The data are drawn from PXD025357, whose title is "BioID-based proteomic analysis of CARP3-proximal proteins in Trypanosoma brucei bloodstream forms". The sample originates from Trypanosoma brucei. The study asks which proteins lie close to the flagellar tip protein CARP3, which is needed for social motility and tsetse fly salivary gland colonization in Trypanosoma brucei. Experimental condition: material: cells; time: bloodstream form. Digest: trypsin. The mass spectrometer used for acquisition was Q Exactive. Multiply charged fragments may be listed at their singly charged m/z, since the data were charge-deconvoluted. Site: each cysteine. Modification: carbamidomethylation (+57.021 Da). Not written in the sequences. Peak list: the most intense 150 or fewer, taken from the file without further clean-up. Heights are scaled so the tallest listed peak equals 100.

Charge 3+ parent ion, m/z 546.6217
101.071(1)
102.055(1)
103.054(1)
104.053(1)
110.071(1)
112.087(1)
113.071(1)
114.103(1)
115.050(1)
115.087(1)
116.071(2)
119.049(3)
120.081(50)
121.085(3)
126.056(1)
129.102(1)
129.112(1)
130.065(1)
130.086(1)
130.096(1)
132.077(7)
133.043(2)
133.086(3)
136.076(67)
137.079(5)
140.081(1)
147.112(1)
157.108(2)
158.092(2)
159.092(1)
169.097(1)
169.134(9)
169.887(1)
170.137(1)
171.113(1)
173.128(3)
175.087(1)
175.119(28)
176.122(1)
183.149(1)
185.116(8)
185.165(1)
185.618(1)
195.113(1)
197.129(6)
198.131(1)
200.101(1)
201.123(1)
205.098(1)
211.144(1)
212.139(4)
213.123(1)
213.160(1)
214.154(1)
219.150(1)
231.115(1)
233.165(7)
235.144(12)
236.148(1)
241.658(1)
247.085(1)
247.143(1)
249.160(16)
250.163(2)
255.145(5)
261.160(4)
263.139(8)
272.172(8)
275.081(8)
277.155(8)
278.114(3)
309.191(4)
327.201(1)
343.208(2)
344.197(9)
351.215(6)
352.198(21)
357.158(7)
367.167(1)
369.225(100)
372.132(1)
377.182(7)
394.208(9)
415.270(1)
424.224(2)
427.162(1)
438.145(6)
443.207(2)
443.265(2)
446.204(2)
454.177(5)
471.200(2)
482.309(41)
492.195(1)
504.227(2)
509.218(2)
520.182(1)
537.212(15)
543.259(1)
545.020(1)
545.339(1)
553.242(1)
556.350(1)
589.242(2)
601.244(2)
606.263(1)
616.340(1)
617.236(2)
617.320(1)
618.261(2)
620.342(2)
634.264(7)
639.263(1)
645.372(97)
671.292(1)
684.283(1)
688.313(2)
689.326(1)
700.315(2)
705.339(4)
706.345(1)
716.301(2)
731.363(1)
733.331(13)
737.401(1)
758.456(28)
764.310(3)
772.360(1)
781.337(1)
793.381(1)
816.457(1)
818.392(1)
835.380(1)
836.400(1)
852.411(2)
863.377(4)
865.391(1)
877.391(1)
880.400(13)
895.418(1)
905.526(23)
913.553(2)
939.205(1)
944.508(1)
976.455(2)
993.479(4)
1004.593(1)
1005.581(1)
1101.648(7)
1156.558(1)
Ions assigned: y(1) at 175.12, y(2) at 272.17, y(3) at 369.23, y(3)++ at 185.12, y(4) at 482.31, y(4)++ at 241.66, y(5) at 645.37, y(6) at 758.46, y(7) at 905.53, y(8) at 1004.59, y(9) at 1101.65, b(2) at 263.14, b(3) at 377.18, b(4) at 537.21, b(5) at 634.26, b(6) at 733.33, b(7) at 880.40, b(8) at 993.48, b(9) at 1156.56, y(1)-H2O at 157.11, y(1)-NH3 at 158.09, y(2)-NH3 at 255.15, y(3)-H2O at 351.22, y(3)-NH3 at 352.20, b(4)-NH3 at 520.18, b(5)-NH3 at 617.24, b(6)-NH3 at 716.30, b(7)-NH3 at 863.38, b(8)-NH3 at 976.46, a(2) at 235.14, a(4) at 509.22, a(6) at 705.34, a(7) at 852.41, int PV-CO at 169.13, int IP-CO at 183.15, int PP at 195.11, int PV at 197.13, int IP at 211.14, int VF-CO at 219.15, int FI-CO at 233.17, int NC-CO at 247.09, int VF at 247.14, int IY-CO at 249.16, int FI at 261.16, int NC at 275.08, int IY at 277.16, int YN at 278.11, int PVF at 344.20, int CPV at 357.16, int NCP at 372.13, int FIY at 424.22, int YNC at 438.15, int NCPV at 471.20, int CPVF at 504.23, int PVFIY at 620.34, imm(R-NH3) at 112.09, imm(F) at 120.08, imm(R) at 129.11, imm(C(cam)) at 133.04, imm(Y) at 136.08, imm(F) isotope at 121.09, imm(Y) isotope at 137.08, int PV-CO isotope at 170.14, y(1) isotope at 176.12, y(3)++ isotope at 185.62, int PV isotope at 198.13, a(2) isotope at 236.15, int IY-CO isotope at 250.16, a(6) isotope at 706.35
Best match: VYNCPVFIYIPPR - high
PTMs: only the fixed ones | Calculated monoisotopic mass: 1636.8436 Da | Mass error: -0.2 ppm | Matched intensity: 87% | Bond coverage: 11 of 12 | From protein: Acetyl-CoA carboxylase, putative (Tb08.10K10.720, Q57YR7) | Taxon: Trypanosoma brucei | Measured neutral mass: 1636.843 Da